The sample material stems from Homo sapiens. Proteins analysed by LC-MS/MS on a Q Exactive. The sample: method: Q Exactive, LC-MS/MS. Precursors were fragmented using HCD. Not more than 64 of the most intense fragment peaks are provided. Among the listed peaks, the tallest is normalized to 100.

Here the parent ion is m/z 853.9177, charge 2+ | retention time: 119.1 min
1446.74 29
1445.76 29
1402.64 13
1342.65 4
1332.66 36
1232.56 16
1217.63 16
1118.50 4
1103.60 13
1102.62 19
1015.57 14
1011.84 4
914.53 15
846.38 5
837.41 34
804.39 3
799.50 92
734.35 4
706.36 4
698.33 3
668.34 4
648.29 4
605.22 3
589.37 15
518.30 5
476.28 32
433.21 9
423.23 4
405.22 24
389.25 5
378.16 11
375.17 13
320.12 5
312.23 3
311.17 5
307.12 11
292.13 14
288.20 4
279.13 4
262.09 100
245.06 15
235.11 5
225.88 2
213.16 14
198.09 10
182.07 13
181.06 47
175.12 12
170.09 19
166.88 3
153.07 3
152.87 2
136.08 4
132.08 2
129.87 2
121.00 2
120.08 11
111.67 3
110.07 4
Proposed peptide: NM[Oxidation]IDDSTDPILSTIR - 0.99
Mods: oxidation on M2; Formula: C70H119N19O28S; Theoretical neutral mass: 1705.8193 Da; Error: +0.9 ppm; Intensity explained: 54%; Bonds covered: 12 of 14; Source protein: Glycogen [starch] synthase, liver (GYS2, P54840); Neutral mass: 1705.821 Da
Annotated peaks: y1 (175.12) | b2-CH4SO (198.09) | b2-NH3 (245.06) | b2 (262.09) | y2 (288.20) | b3-CH4SO (311.17) | b3 (375.17) | y3 (389.25) | y4 (476.28) | y5 (589.37) | b5 (605.22) | y7 (799.50) | y8 (914.53) | y9 (1015.57) | y10 (1102.62) | y11 (1217.63) | y12 (1332.66) | y13 (1445.76)